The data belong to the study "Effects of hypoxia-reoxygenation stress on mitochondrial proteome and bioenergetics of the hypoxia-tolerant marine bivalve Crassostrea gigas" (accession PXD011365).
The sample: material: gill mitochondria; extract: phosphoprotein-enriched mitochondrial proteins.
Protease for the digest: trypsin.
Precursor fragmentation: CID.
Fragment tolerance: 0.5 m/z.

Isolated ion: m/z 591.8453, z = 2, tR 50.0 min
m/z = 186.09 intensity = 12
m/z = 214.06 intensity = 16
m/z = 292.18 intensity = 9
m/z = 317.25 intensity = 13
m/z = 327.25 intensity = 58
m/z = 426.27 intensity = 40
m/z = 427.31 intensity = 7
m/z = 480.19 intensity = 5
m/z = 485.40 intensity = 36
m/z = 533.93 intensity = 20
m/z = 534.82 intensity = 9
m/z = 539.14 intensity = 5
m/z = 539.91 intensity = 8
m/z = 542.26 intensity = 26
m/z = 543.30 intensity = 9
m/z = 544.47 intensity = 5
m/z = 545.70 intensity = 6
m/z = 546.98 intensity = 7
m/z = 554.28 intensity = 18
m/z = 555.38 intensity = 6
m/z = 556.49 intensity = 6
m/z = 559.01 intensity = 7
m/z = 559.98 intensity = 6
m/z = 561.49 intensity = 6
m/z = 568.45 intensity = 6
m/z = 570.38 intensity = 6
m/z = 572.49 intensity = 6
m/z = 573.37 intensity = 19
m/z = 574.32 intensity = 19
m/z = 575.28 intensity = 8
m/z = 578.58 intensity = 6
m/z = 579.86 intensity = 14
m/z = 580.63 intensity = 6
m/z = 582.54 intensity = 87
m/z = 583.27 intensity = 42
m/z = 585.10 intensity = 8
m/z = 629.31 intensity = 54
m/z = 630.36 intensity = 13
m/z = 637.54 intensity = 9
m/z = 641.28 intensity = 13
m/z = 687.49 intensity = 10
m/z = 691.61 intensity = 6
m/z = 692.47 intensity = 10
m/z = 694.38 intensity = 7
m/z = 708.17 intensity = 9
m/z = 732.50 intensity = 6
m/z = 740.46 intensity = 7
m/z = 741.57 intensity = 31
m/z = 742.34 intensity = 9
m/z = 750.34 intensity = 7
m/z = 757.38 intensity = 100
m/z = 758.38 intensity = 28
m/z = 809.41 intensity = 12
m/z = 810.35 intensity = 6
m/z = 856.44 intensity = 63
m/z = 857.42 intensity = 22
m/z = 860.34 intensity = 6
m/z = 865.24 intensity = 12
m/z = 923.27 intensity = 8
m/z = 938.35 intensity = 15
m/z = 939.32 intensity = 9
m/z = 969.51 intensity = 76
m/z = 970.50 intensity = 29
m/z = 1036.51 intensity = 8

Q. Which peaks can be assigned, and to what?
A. y(5) (542.26), y(6) (629.31), y(7) (757.38), y(8) (856.44), y(9) (969.51), y(9)(2+) (485.40), b(2) (214.06), b(3) (327.25), b(4) (426.27), b(5) (554.28), b(6) (641.28), b(10) (1036.51), y(7)-NH3 (740.46), a(2) (186.09), precursor-H2O(2+) (582.54), y(5)+i (543.30), b(5)+i (555.38), y(6)+i (630.36), y(7)+i (758.38), y(8)+i (857.42), y(9)+i (970.50)

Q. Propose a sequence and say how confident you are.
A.
#1 NVLVQSPGQIK | 0.99

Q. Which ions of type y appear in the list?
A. y5, y6, y7, y8 and y9.

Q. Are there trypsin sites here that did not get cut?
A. No site was missed.

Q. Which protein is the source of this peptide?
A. receptor protein-tyrosine kinase (EGFR, A0A059PB47), residues 1057 to 1067; the same sequence is also encoded elsewhere (other genes: 4).